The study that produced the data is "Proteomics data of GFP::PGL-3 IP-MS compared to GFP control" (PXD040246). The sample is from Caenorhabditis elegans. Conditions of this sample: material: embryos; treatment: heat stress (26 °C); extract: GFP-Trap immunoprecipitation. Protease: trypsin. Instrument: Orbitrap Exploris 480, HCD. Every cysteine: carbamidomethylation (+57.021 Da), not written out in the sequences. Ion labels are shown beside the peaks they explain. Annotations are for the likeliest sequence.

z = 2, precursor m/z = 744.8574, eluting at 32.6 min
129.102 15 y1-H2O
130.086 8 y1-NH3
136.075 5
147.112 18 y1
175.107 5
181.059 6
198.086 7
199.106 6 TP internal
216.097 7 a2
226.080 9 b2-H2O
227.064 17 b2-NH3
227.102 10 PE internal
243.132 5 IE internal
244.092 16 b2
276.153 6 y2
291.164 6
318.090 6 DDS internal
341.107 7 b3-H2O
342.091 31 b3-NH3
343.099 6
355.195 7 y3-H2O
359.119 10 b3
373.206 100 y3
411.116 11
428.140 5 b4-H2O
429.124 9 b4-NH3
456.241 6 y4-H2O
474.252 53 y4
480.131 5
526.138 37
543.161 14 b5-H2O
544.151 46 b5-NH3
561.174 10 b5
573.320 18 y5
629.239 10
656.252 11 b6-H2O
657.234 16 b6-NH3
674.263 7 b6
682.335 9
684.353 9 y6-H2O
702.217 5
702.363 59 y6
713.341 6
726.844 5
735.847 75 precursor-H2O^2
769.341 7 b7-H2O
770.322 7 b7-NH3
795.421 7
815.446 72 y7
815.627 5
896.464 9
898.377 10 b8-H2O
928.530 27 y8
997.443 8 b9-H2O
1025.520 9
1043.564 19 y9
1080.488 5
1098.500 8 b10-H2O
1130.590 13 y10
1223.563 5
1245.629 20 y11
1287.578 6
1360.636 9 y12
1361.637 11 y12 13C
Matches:
1) QDDSDIIEVTPEK | 99%
Modified residues: none
Molecular formula: C62H101N15O27
Monoisotopic mass: 1487.6991 Da
Precursor mass error: +0.7 ppm
Explained intensity: 83%
Cleavages seen: 12 of 12
Protein: Transcription termination factor 2 (CELE_F54E12.2, G5EEW5)
Location: 241-253
Residues whose order the peaks leave open: none